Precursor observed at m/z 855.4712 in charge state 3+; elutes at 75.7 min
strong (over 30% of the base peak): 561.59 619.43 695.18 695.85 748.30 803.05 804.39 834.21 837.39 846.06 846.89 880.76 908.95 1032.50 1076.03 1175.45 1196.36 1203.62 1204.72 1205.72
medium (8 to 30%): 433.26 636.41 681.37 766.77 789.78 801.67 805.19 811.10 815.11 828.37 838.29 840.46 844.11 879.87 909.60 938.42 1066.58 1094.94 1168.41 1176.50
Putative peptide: [TMT6plex]-ALFQDVQ[Deamidated]K[TMT6plex]PSQDEWGK[TMT6plex] 0.90 or [TMT6plex]-ALFQ[Deamidated]DVQK[TMT6plex]PSQDEWGK[TMT6plex] 0.05
Mods: a TMT 6/10/11-plex tag on the N-terminus, deamidation on Q7, a TMT 6/10/11-plex tag on K8 and a TMT 6/10/11-plex tag on K16
Mass error: +1.0 ppm
Intensity explained: 47%
Bonds covered: 9 of 15
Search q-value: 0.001
Residues the ladder does not order: A1-L2, F3-Q4, V6-Q7, P9-D12
Explained peaks under the best match: 433.26 y2; 619.43 y3; 695.18 b8 2+; 748.30 y4; 766.77 y9 2+; 804.39 b5; 805.19 b5 isotope; 880.76 y11 2+; 908.95 b12 2+; 938.42 y12 2+; 1032.50 b7; 1066.58 b14 2+; 1076.03 y14 2+; 1094.94 b15 2+; 1175.45 y8; 1176.50 y8 isotope

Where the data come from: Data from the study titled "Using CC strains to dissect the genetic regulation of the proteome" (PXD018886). The sample was sourced from Mus musculus. Experimental condition: material: liver; strain: Collaborative Cross inbred strains (mixed); mixed: 10 Collaborative Cross mice of both sexes plus pooled reference channel. The protease here was trypsin. Acquisition: CID on Orbitrap Fusion Lumos. Fragment m/z values are accurate only to about 0.5.